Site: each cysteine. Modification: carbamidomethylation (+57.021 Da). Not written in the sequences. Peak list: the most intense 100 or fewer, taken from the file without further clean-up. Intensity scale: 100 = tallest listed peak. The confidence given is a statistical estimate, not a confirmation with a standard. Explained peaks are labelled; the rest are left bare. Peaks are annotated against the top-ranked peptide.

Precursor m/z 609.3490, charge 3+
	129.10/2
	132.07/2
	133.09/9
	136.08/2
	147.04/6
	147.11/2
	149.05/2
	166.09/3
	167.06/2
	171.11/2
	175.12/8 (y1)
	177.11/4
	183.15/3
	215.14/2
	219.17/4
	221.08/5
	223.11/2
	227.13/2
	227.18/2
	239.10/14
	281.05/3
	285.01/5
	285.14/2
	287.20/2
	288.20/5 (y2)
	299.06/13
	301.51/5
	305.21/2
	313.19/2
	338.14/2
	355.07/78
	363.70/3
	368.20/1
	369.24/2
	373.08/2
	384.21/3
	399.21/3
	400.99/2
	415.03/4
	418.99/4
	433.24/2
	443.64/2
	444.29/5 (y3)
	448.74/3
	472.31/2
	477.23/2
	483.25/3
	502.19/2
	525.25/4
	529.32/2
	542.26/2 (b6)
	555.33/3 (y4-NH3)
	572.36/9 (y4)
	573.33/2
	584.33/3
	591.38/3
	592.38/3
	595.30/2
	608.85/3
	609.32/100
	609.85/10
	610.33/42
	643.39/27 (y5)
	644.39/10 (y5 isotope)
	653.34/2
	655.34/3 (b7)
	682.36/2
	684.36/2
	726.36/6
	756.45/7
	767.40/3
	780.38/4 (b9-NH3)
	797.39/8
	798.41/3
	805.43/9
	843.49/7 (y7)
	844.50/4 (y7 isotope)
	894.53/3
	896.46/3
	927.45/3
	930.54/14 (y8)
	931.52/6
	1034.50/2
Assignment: NDGAAILAAVSSIAQK(fo)IR
Certainty: 0.90
Could also be: n/a
Modifications: formylation on K16; Formula: C78H136N24O26; Monoisotopic mass: 1825.0058 Da; Explained intensity: 18%; Bond coverage: 9 of 17; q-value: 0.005; Protein match: NADH-ubiquinone oxidoreductase 75 kDa subunit, mitochondrial (NDUFS1, P28331); Residues: 484-501; Residues the ladder does not order: N1-I6, A8-V10, S12-I13

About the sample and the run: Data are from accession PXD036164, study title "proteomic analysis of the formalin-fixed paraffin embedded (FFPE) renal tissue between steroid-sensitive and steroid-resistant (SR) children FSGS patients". Sampled organism(s): Homo sapiens. Experimental condition: material: kidney biopsy, formalin-fixed paraffin-embedded; clinical group: focal segmental glomerulosclerosis (children). Proteins were subjected to digestion with trypsin. Fragmentation: HCD; instrument: Q Exactive HF.